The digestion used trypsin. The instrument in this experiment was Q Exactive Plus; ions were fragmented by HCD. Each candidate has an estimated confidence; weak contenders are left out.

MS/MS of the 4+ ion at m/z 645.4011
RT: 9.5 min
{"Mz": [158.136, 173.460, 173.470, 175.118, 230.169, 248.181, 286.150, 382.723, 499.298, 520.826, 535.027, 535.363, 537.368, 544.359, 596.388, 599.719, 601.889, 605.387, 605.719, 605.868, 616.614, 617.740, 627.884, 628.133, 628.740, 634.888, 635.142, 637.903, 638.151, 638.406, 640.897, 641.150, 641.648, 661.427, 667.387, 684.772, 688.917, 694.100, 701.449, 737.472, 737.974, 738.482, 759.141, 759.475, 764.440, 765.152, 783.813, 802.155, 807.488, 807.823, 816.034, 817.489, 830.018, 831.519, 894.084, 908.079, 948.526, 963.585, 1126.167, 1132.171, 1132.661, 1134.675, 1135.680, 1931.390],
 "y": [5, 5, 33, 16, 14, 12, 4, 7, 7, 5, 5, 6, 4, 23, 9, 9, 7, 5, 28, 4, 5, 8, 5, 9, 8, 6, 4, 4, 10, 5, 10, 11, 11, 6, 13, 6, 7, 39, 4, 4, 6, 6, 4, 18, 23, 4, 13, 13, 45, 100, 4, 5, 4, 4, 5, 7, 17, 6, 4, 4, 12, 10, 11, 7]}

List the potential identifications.
(tmt)-K(tmt)K(tmt)EEAK(tmt)PSPPAPVQR [0.99]

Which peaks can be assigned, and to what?
y1+ +R: 175.118
y4+ +PVQ: 499.298
y6+ +PA: 667.387
y7+ +P: 764.440
y7++: 382.723
y9+ +PS: 948.526
y11++ +AK(tmt): 688.917
b3++ +(tmt)-K(tmt)K(tmt)E: 537.368
b4++ +E: 601.889
b6++ +AK(tmt): 816.034
b6+++: 544.359
b8++ +PS: 908.079
b8+++: 605.719
b11+++ +PPA: 694.100
b13+++ +PV: 759.475
b14+++ +Q: 802.155
y2-NH3+: 286.150
p-H2O++++: 640.897
p-NH3++++: 641.150
whole tag: 230.169